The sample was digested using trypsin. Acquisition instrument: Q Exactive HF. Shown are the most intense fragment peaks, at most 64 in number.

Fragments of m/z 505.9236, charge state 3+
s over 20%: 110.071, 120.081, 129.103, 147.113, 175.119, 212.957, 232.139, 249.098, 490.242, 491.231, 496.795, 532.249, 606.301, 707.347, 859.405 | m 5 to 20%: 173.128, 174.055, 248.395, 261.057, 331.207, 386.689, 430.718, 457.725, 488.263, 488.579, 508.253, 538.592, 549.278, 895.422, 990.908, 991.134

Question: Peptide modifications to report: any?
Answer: Yes. The peptide carries the following: dioxidation on W10.

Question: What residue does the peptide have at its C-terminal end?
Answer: Arginine [R].

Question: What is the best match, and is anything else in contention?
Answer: QHIEISTTGW(+31.99)VGR
How sure: good
Other candidates: none found

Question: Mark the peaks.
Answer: 110.071 imm(H), 175.119 y1, 232.139 y2, 249.098 b2-NH3, 331.207 y3, 490.242 b4-H2O, 491.231 b4-NH3, 508.253 b4, 532.249 y4-NH3, 549.278 y4, 606.301 y5, 707.347 y6, 895.422 y8

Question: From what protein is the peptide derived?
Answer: Dipeptidyl peptidase 4 (DPP4, P81425), residues 343 to 355.

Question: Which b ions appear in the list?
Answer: b4.

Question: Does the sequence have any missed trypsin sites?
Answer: Zero missed sites.